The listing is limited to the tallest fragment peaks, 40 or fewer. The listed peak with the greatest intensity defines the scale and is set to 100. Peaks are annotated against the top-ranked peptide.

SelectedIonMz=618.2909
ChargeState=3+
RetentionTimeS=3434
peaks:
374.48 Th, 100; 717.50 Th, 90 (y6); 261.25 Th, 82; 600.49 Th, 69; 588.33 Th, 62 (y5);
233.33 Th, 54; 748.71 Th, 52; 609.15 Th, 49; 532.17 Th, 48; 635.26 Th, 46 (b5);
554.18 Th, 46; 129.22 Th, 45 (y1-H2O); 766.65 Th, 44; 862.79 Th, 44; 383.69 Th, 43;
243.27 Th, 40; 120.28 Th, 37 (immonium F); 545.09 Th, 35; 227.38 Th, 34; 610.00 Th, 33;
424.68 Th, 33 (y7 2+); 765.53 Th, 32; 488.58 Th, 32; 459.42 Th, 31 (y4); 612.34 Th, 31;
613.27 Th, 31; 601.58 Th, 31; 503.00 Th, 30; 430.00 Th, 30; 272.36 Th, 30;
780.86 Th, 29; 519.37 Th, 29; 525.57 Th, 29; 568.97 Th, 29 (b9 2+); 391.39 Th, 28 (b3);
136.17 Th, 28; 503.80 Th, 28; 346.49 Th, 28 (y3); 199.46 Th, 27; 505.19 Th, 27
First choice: FKDEDLQEMEELAQK
Match probability: 99%
Mods: none
Elemental formula: C79H125N19O30S
Monoisotopic mass: 1851.8560 Da
Precursor mass error: -2.8 ppm
Bonds covered: 7 of 14
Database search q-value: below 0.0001
Source protein: MAGUK p55 subfamily member 4 (Mpp4, Q6P7F1)
Taxon: Mus musculus
Order taken from the database: F1-D3, E4-D5, L6-E8, A13-K15

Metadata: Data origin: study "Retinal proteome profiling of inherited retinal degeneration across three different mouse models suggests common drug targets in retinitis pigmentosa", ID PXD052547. The sample analysed here came from Mus musculus. The study profiles the retinal proteome of three inherited retinal degeneration mouse models (rd10, RhoP23H/WT and Rpe65 knockout) against age- and sex-matched wild-type mice to find shared disease pathways and drug targets in retinitis pigmentosa. Cohorts were raised at two institutions and measured in three facilities with data-dependent or data-independent acquisition. The runs here are P23H heterozygous retinas from one data-dependent acquisition cohort. Sample details: material: retina; genotype: RhoP23H/WT heterozygous; health: retinitis pigmentosa model (autosomal dominant). Digestion was done with trypsin. The mass spectrometer used was Orbitrap Fusion Lumos, with HCD as the fragmentation method. The fragment scans are low resolution (about ±0.5 m/z).